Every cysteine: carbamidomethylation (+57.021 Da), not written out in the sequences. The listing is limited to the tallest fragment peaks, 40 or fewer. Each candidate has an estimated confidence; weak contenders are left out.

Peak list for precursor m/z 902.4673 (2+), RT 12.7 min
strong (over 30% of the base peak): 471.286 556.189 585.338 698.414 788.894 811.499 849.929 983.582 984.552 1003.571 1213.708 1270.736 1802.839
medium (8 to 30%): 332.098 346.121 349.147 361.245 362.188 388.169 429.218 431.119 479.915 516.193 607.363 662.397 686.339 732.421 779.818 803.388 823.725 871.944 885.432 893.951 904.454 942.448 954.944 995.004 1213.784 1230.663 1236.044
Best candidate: NLCSVSCTALLNPNLK
Est. probability: 90%
Chemical formula: C75H130N22O25S2; Monoisotopic mass: 1802.9019 Da; Precursor mass error: +10.1 ppm; Share of listed intensity explained: 28%; Bond coverage: 8 of 15; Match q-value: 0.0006; Organism: Mus musculus; Residues whose order the peaks leave open: N1-L2, S4-V5, S6-C7, T8-A9, P13-K16
Peak labels:
y9: 983.582
y4: 471.286
y5: 585.338
y7: 811.499
y6: 698.414
y14^2: 788.894
b3: 388.169
precursor-NH3^2: 893.951
y11: 1230.663

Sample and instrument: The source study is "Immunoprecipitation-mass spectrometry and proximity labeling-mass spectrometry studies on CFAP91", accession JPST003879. Origin (species): Mus musculus. Conditions of this sample: method: nanoLC-MS/MS, timsTOF Pro. Cleavage enzyme: trypsin.